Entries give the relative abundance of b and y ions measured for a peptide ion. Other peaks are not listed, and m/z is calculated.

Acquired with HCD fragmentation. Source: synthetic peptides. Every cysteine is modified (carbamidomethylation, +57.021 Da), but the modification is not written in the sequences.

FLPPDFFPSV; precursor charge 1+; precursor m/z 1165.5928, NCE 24
• 905.440	100 = y(8)
• 864.429	47 = b(7)
• 717.361	6 = b(6)
• 449.239	3 = y(4)
• 302.171	2 = y(3)
• 808.388	2 = y(7)
• 961.482	2 = b(8)
• 1048.514	1 = b(9)

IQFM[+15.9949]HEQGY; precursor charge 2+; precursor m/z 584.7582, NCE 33
• 242.150	100 = b(2)
• 927.367	75 = y(7)
• 633.263	68 = y(5)
• 182.081	66 = y(1)
• 239.103	55 = y(2)
• 780.298	18 = y(6)
• 802.355	17 = b(6)
• 930.414	12 = b(7)
• 389.218	11 = b(3)
• 1055.425	11 = y(8)
• 367.161	10 = y(3)
• 496.204	7 = y(4)
• 987.435	7 = b(8)
• 673.313	6 = b(5)
• 528.216	5 = y(8)++
• 465.711	4 = b(7)++
• 536.254	4 = b(4)
• 401.681	3 = b(6)++
• 494.221	3 = b(8)++
• 337.160	2 = b(5)++
• 464.187	2 = y(7)++

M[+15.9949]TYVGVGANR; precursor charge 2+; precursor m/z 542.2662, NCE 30
• 573.310	100 = y(6)
• 672.379	65 = y(7)
• 835.442	45 = y(8)
• 249.090	39 = b(2)
• 417.220	31 = y(4)
• 412.154	26 = b(3)
• 516.289	11 = y(5)
• 936.490	9 = y(9)
• 175.119	6 = y(1)
• 418.225	4 = y(8)++
• 511.222	4 = b(4)
• 360.199	3 = y(3)
• 289.162	2 = y(2)

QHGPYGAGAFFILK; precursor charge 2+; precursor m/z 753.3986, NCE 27
• 1240.672	100 = y(12)
• 266.125	44 = b(2)
• 1183.651	44 = y(11)
• 260.197	40 = y(2)
• 923.535	32 = y(9)
• 147.113	28 = y(1)
• 689.369	28 = y(13)++
• 323.146	24 = b(3)
• 795.476	20 = y(7)
• 373.281	12 = y(3)
• 520.349	12 = y(4)
• 1133.516	12 = b(11)
• 1246.600	12 = b(12)
• 567.262	8 = b(11)++
• 620.840	8 = y(12)++
• 1086.598	8 = y(10)
• 493.728	4 = b(10)++
• 667.418	4 = y(5)
• 986.448	4 = b(10)

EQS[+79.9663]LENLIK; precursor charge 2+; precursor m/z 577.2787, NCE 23
• 616.366	100 = y(5)
• 147.113	95 = y(1)
• 487.324	59 = y(4)
• 896.449	59 = y(7)
• 260.197	50 = y(2)
• 373.281	21 = y(3)
• 258.108	19 = b(2)
• 729.451	14 = y(6)
• 512.757	6 = y(8)++
• 1007.445	6 = b(8)
• 667.233	3 = b(5)
• 894.360	3 = b(7)
• 244.166	2 = y(4)++
• 425.107	2 = b(3)

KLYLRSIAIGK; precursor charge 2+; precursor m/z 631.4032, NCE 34
• 204.134	100 = y(2)
• 945.588	97 = b(8)
• 1020.620	89 = y(9)
• 1133.704	64 = y(10)
• 147.113	55 = y(1)
• 1058.672	52 = b(9)
• 317.218	40 = y(3)
• 1115.693	37 = b(10)
• 567.356	27 = y(10)++
• 473.298	25 = b(8)++
• 388.255	21 = y(4)
• 874.551	19 = b(7)
• 857.557	18 = y(8)
• 529.840	12 = b(9)++
• 437.779	10 = b(7)++
• 510.814	10 = y(9)++
• 744.473	10 = y(7)
• 242.186	8 = b(2)
• 761.467	5 = b(6)

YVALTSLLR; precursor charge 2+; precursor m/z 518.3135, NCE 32
• 773.488	100 = y(7)
• 263.139	30 = b(2)
• 589.367	27 = y(5)
• 702.451	19 = y(6)
• 334.176	15 = b(3)
• 488.319	8 = y(4)
• 175.119	7 = y(1)
• 872.556	6 = y(8)
• 288.203	3 = y(2)
• 401.287	2 = y(3)

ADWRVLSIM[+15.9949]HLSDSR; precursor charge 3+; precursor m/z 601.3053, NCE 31
• 262.151	100 = y(2)
• 464.210	41 = y(4)
• 577.294	41 = y(5)
• 714.353	33 = y(6)
• 357.680	19 = y(6)++
• 770.882	19 = b(13)++
• 613.311	14 = b(10)++
• 941.520	14 = b(8)
• 1088.556	14 = b(9)
• 828.436	13 = b(7)
• 431.198	9 = y(7)++
• 175.119	8 = y(1)
• 741.404	7 = b(6)
• 669.853	5 = b(11)++
• 861.388	5 = y(7)
• 377.178	3 = y(3)
• 531.256	3 = y(9)++
• 544.781	3 = b(9)++
• 628.320	3 = b(5)
• 637.332	3 = y(11)++
• 187.071	2 = b(2)
• 414.722	2 = b(7)++
• 471.264	2 = b(8)++
• 487.740	2 = y(8)++
• 529.252	2 = b(4)
• 587.798	2 = y(10)++
• 713.369	2 = b(12)++
• 808.422	1 = y(13)++

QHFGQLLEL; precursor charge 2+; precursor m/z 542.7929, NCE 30
• 711.357	100 = b(6)
• 824.441	64 = b(7)
• 132.102	62 = y(1)
• 598.273	36 = b(5)
• 261.145	16 = y(2)
• 953.484	15 = b(8)
• 356.182	11 = b(6)++
• 412.724	10 = b(7)++
• 374.229	6 = y(3)
• 266.125	5 = b(2)
• 470.215	5 = b(4)
• 413.193	4 = b(3)

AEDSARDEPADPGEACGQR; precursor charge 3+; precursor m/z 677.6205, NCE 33
• 874.384	100 = y(8)
• 437.695	70 = y(8)++
• 1157.471	69 = b(11)
• 777.331	42 = y(7)
• 591.267	31 = y(5)
• 720.309	16 = y(6)
• 201.087	13 = b(2)
• 520.230	13 = y(4)
• 915.887	13 = y(17)++
• 1042.444	10 = b(10)
• 360.199	9 = y(3)
• 858.374	7 = y(16)++
• 989.411	7 = y(9)
• 175.119	5 = y(1)
• 486.207	4 = b(9)++
• 495.209	4 = y(9)++
• 316.114	3 = b(3)
• 630.284	3 = b(6)
• 745.311	3 = b(7)
• 1060.448	3 = y(10)
• 303.178	2 = y(2)
• 579.239	2 = b(11)++
• 971.406	2 = b(9)
• 980.409	2 = y(18)++